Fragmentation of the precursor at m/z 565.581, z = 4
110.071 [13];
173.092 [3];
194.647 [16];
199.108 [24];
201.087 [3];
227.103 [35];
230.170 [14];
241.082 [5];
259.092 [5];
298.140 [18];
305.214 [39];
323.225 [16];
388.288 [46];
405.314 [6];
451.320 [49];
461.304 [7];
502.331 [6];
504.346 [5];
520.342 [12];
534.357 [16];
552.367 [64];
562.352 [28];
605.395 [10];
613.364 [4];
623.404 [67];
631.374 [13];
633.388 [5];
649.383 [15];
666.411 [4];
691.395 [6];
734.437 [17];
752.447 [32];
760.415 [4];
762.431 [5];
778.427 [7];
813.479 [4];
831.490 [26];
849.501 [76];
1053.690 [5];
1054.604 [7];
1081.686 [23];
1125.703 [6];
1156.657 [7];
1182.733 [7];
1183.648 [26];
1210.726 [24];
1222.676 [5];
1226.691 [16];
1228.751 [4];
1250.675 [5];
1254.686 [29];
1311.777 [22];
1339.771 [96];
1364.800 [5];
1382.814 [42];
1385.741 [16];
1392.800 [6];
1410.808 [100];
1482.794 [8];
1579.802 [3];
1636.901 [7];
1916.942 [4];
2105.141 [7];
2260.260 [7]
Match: K[+304.2071]ESK[+304.2071]EEAPEATK[+304.2071]
Probability: 0.95
Mods: a TMTpro tag on K1, a TMTpro tag on K4 and a TMTpro tag on K12
Formula: C80[13C]21H170N18[15N]6O32
Calculated mass: 2258.2940 Da
Share of listed intensity explained: 76%
Bonds covered: 10 of 11
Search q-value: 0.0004
Protein's organism: Rattus norvegicus
Fragment annotation:
m/z 173.092: int AT
m/z 199.108: int PE-CO
m/z 201.087: int EA
m/z 227.103: int PE
m/z 241.082: int EE-H2O
m/z 259.092: int EE
m/z 298.140: int EAP
m/z 305.214: tag ion
m/z 405.314: a1
m/z 451.320: y1
m/z 502.331: int SK[+304.2071]-H2O
m/z 520.342: int SK[+304.2071]
m/z 534.357: a2
m/z 552.367: y2
m/z 562.352: b2
m/z 605.395: y3-H2O
m/z 623.404: y3
m/z 631.374: b3-H2O
m/z 649.383: b3
m/z 691.395: int K[+304.2071]EE
m/z 734.437: y4-H2O
m/z 752.447: y4
m/z 762.431: int K[+304.2071]EEA
m/z 778.427: int ESK[+304.2071]E
m/z 831.490: y5-H2O
m/z 849.501: y5
m/z 1053.690: a4
m/z 1081.686: b4
m/z 1182.733: a5
m/z 1210.726: b5
m/z 1311.777: a6
m/z 1339.771: b6
m/z 1382.814: a7
m/z 1392.800: b7-H2O
m/z 1410.808: b7
m/z 1636.901: b9

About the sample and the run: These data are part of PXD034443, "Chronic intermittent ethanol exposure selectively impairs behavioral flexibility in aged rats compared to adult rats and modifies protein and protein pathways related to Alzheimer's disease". The sample was taken from Rattus norvegicus. Sample details: material: hippocampus; time: young adult (8 weeks old at start); tmt mix: ethanol gavage and water gavage rats; fraction: 20. Digest: trypsin. Mass spectrometer: Q Exactive HF.